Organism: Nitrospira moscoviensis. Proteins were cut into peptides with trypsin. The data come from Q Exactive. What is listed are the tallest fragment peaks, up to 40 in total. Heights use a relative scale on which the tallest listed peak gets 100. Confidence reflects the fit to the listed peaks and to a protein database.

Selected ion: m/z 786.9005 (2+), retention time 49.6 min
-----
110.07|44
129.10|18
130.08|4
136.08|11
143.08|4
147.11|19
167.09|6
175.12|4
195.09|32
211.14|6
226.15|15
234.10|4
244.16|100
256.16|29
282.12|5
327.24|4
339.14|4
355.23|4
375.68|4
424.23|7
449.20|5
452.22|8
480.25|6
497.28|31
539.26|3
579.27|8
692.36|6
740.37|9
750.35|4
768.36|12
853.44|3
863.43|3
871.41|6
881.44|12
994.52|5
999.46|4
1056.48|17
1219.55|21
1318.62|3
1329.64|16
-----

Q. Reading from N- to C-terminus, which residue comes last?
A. Lysine, written K.

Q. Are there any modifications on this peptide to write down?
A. No.

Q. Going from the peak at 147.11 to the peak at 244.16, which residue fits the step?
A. A gap of 97.05 fits proline (P), residue mass 97.05.

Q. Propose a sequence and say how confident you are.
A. HGSGLSGTAILGYDPK, 0.99

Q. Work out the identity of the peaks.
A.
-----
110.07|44 [imm. H]
129.10|18 [y1-18]
130.08|4 [y1-17]
136.08|11 [imm. Y]
143.08|4 [unassigned]
147.11|19 [y1]
167.09|6 [a2]
175.12|4 [unassigned]
195.09|32 [b2]
211.14|6 [unassigned]
226.15|15 [y2-18]
234.10|4 [unassigned]
244.16|100 [y2]
256.16|29 [unassigned]
282.12|5 [b3]
327.24|4 [unassigned]
339.14|4 [b4]
355.23|4 [unassigned]
375.68|4 [b9-18^2]
424.23|7 [a5]
449.20|5 [int LGYD]
452.22|8 [b5]
480.25|6 [unassigned]
497.28|31 [unassigned]
539.26|3 [b6]
579.27|8 [y5]
692.36|6 [y6]
740.37|9 [unassigned]
750.35|4 [b9-18]
768.36|12 [b9]
853.44|3 [unassigned]
863.43|3 [b10-18]
871.41|6 [unassigned]
881.44|12 [b10]
994.52|5 [b11]
999.46|4 [unassigned]
1056.48|17 [unassigned]
1219.55|21 [unassigned]
1318.62|3 [unassigned]
1329.64|16 [b14]
-----
Likely co-fragmented peptide: AALVYGQMNEPPGAR [z=2] - b2 143.08, y1 175.12, b3 256.16, b4 355.23, y5 497.28, y7 740.37, y8 871.41, y9 999.46, y10 1056.48, y11 1219.55, y12 1318.62